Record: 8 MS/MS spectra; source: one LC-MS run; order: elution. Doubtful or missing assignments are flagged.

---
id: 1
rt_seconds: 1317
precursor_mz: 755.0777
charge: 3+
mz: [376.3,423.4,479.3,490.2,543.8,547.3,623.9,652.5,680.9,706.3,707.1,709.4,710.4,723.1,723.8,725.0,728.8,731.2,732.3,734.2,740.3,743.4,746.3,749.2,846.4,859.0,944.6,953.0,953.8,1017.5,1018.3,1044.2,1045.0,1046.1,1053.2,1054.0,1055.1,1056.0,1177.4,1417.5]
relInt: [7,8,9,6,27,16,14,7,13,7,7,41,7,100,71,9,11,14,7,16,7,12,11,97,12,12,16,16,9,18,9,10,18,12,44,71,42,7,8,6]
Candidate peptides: {"[TMT6plex]-EGAK[TMT6plex]LEC[Carbamidomethyl]GGGPW[Oxidation]GNK[TMT6plex]": 0.75}
Peak identities: 376.3 y1+ | 479.3 b5++ | 490.2 y2+ | 543.8 b6++ | 547.3 y3+ | 623.9 b7++ | 652.5 b8++ | 680.9 b9++ | 709.4 b10++ | 731.2 y4-H2O+ | 846.4 y5+ | 859.0 b12++ | 944.6 b14++ | 953.0 y14++ | 1017.5 y8+ | 1018.3 y8+ M+1 | 1177.4 y9+ | 1417.5 b10+

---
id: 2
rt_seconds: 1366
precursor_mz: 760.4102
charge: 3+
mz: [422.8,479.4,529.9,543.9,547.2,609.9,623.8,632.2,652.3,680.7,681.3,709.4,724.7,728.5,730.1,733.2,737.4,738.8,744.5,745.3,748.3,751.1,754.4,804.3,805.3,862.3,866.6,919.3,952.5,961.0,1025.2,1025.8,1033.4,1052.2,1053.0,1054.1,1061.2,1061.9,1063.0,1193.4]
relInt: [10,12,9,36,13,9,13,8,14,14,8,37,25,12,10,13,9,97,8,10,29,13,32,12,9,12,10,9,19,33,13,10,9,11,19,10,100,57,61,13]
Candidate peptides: {"[TMT6plex]-EGAK[TMT6plex]LEC[Carbamidomethyl]GGGPW[Dioxidation]GNK[TMT6plex]": 0.85}
Modified residues: a TMT 6/10/11-plex tag on the N-terminus, a TMT 6/10/11-plex tag on K4, carbamidomethylation on C7, dioxidation on W12 and a TMT 6/10/11-plex tag on K15
Calculated monoisotopic mass: 2278.1985 Da
Organism: Homo sapiens
Residues whose order the peaks leave open: G2-K4, P11-W12, G13-N14
Peak identities: 422.8 b4++ | 479.4 b5++ | 543.9 b6++ | 547.2 y3+ | 623.8 b7++ | 652.3 b8++ | 680.7 b9++ | 709.4 b10++ | 748.3 y4-NH3+ | 754.4 precursor-H2O+++ | 862.3 y5+ | 919.3 y6+ | 952.5 b14++ | 961.0 y14++ | 1033.4 y8+ | 1193.4 y9+

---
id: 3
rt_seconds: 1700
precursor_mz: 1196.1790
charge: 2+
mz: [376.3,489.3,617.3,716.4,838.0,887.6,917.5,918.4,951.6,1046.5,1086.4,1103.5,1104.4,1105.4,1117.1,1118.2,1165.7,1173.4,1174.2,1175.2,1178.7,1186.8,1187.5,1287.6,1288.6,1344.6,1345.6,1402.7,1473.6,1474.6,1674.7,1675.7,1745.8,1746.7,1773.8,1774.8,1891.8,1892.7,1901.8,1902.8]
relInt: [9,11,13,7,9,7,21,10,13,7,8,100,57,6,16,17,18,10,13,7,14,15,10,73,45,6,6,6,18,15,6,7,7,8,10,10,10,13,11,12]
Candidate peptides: {"[TMT6plex]-LRPQTYDLQESNVQLK[TMT6plex] via the M+1 peak": 0.99}
Modified residues: a TMT 6/10/11-plex tag on the N-terminus and a TMT 6/10/11-plex tag on K16
Calculated monoisotopic mass: 2389.3371 Da
Organism: Homo sapiens
Residues whose order the peaks leave open: L1-R2, P3-Y6, L8-Q9, S11-N12
Peak identities: 376.3 y1+ | 489.3 y2+ | 617.3 y3+ | 716.4 y4+ | 838.0 b12++ | 887.6 b13++ | 917.5 y6+ | 918.4 y6+ M+1 | 951.6 b14++ | 1046.5 y7+ | 1086.4 b7-NH3+ | 1103.5 b7+ | 1104.4 b7+ M+1 | 1186.8 precursor-H2O++ | 1187.5 precursor-NH3++ | 1287.6 y9+ | 1288.6 y9+ M+1 | 1344.6 b9+ | 1345.6 b9+ M+1 | 1402.7 y10+ | 1473.6 b10+ | 1474.6 b10+ M+1 | 1674.7 b12+ | 1675.7 b12+ M+1 | 1745.8 a13+ | 1773.8 b13+ | 1774.8 b13+ M+1 | 1891.8 y14+ | 1892.7 y14+ M+1 | 1901.8 b14+ | 1902.8 b14+ M+1

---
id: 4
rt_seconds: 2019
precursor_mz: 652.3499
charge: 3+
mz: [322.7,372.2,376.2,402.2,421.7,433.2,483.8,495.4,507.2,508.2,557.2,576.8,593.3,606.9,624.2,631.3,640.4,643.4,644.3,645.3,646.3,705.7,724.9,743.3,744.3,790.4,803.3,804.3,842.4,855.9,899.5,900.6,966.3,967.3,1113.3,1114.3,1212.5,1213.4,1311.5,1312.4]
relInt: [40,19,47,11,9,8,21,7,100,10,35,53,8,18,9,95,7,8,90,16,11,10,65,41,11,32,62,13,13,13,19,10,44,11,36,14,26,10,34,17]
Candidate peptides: {"[TMT6plex]-IAC[Carbamidomethyl]NDYFVVHMK[TMT6plex]": 0.99}
Modified residues: a TMT 6/10/11-plex tag on the N-terminus, carbamidomethylation on C3 and a TMT 6/10/11-plex tag on K12
Calculated monoisotopic mass: 1954.0211 Da
Organism: Homo sapiens
Specificity: one end was not made by the enzyme
Residues whose order the peaks leave open: I1-D5
Peak identities: 322.7 y3++ | 372.2 y4++ | 376.2 y1+ | 402.2 b5++ | 421.7 y5++ | 483.8 b6++ | 495.4 y6++ | 507.2 y2+ | 508.2 y2+ M+1 | 557.2 b7++ | 576.8 y7++ | 606.9 b8++ | 644.3 y3+ | 645.3 y3+ M+1 | 724.9 b10++ | 743.3 y4+ | 744.3 y4+ M+1 | 790.4 b11++ | 803.3 b5+ | 804.3 b5+ M+1 | 842.4 y5+ | 966.3 b6+ | 967.3 b6+ M+1 | 1113.3 b7+ | 1114.3 b7+ M+1 | 1212.5 b8+ | 1213.4 b8+ M+1 | 1311.5 b9+ | 1312.4 b9+ M+1

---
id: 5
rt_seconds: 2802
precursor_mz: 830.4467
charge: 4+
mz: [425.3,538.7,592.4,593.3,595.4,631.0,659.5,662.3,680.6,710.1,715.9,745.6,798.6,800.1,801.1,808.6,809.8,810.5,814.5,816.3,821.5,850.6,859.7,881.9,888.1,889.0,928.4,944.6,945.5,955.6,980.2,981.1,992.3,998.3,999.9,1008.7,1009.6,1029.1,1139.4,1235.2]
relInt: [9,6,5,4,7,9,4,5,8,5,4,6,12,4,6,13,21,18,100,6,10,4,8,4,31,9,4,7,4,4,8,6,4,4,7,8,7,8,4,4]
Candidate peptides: {"[TMT6plex]-FK[TMT6plex]DLNLAGTAEVGLAGYFM[Oxidation]DHTVAFR via the M+1 peak": 0.95}
Modified residues: a TMT 6/10/11-plex tag on the N-terminus, a TMT 6/10/11-plex tag on K2 and oxidation on M19
Calculated monoisotopic mass: 3316.7320 Da
Organism: Homo sapiens
Residues whose order the peaks leave open: F1-D3, L4-L6, F18-R26
Peak identities: 425.3 b3++ | 595.4 b6++ | 631.0 b7++ | 659.5 b8++ | 710.1 b9++ | 715.9 y12++ | 745.6 b10++ | 809.8 b11++ | 821.5 a3+ | 850.6 y15++ | 859.7 b12++ | 888.1 b13++ | 980.2 b15++ | 1008.7 b16++ | 1139.4 y9+ | 1235.2 y23++

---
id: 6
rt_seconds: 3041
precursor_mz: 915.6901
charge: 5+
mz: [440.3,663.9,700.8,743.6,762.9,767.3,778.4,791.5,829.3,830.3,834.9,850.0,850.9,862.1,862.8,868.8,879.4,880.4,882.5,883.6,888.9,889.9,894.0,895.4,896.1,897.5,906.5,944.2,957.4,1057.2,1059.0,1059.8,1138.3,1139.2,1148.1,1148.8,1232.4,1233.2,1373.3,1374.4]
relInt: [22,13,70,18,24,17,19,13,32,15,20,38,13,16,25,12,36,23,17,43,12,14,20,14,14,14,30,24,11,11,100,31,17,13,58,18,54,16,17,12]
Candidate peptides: {"[TMT6plex]-AMAVLTDHPYASLTLPDDAAADC[Carbamidomethyl]LFLRPGLP[Oxidation]GVPPFLLHR via the M+1 peak": 0.30, "[TMT6plex]-AM[Oxidation]AVLTDHPYASLTLPDDAAADC[Carbamidomethyl]LFLRPGLPGVPPFLLHR via the M+1 peak": 0.20, "[TMT6plex]-AMAVLTDHPYASLTLPDDAAADC[Carbamidomethyl]LFLRP[Oxidation]GLPGVPPFLLHR via the M+1 peak": 0.05}
Same sequence; the site is what is uncertain.
Peak identities under the best match: 440.3 y7++ | 700.8 b11++ | 879.4 y7+ | 880.4 y7+ M+1 | 1059.0 y29+++ | 1232.4 b33+++

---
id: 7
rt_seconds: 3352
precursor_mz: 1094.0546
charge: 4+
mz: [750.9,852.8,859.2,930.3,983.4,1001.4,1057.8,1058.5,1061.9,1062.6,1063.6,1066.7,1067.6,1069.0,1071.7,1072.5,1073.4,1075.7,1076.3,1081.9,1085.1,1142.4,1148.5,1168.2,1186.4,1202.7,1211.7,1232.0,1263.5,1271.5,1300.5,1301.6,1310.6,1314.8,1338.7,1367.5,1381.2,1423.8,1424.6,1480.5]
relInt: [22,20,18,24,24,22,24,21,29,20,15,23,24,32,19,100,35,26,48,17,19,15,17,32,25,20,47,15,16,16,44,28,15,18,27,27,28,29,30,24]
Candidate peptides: {"[TMT6plex]-LQDAYYIFQEMADK[TMT6plex]C[Carbamidomethyl]SPTLLLLNGQAAC[Carbamidomethyl]HMAQGR via the M+1 peak": 0.70, "[TMT6plex]-LQDAYYIFQEMADK[TMT6plex]C[Carbamidomethyl]SPTLLLLN[Deamidated]GQAAC[Carbamidomethyl]HMAQGR": 0.25}
The 1 Da shift has two readings: isotope or deamidation.
Organism: Homo sapiens
Peak identities under the best match: 859.2 y7+ | 930.3 y8+ | 983.4 b6+ | 1001.4 y9+ | 1168.2 b15++ | 1186.4 y11+ | 1211.7 b16++ | 1300.5 y12+ | 1301.6 y12+ M+1 | 1310.6 b18++ | 1381.2 b32+++ | 1423.8 b20++ | 1480.5 b21++

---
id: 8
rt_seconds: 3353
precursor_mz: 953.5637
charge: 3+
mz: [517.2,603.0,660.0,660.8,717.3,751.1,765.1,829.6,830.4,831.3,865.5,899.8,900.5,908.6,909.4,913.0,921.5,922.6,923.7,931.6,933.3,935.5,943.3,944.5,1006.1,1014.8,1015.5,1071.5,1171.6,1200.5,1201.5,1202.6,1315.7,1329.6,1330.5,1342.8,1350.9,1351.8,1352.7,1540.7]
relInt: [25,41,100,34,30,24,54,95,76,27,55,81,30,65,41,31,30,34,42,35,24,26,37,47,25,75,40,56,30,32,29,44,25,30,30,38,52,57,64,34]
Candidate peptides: {"[TMT6plex]-YNLNIK[TMT6plex]NPIEASVLLAEASLAR via the M+1 peak": 0.90}
Modified residues: a TMT 6/10/11-plex tag on the N-terminus and a TMT 6/10/11-plex tag on K6
Calculated monoisotopic mass: 2856.6479 Da
Organism: Homo sapiens
Residues whose order the peaks leave open: Y1-I5, P8-I9, A16-E17, A18-R22
Peak identities: 517.2 y5+ | 603.0 b6++ | 660.0 b7++ | 717.3 y7+ | 765.1 b9++ | 829.6 b10++ | 865.5 b11++ | 908.6 b12++ | 943.3 y9+ | 1006.1 y17++ | 1014.8 b14++ | 1071.5 b15++ | 1171.6 b17++ | 1200.5 y12+ | 1201.5 y12+ M+1 | 1329.6 y13+ | 1330.5 y13+ M+1

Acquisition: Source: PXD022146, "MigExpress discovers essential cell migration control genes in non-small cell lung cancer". organism=Homo sapiens. Proteomes of 54 non-small cell lung cancer cell lines, classed by measured migration speed, were profiled to find genes whose expression differs between fast- and slow-migrating cells. Cell lines were multiplexed with TMT10plex together with a pooled reference, and each plex was fractionated before LC-MS. Sample conditions: material: cultured cells (cell lysate); medium: RPMI with 10% FBS. Peptides were generated by digestion with trypsin. Instrument: Orbitrap Fusion Lumos, CID. Fragment masses are of low resolution, good to about 0.5 m/z.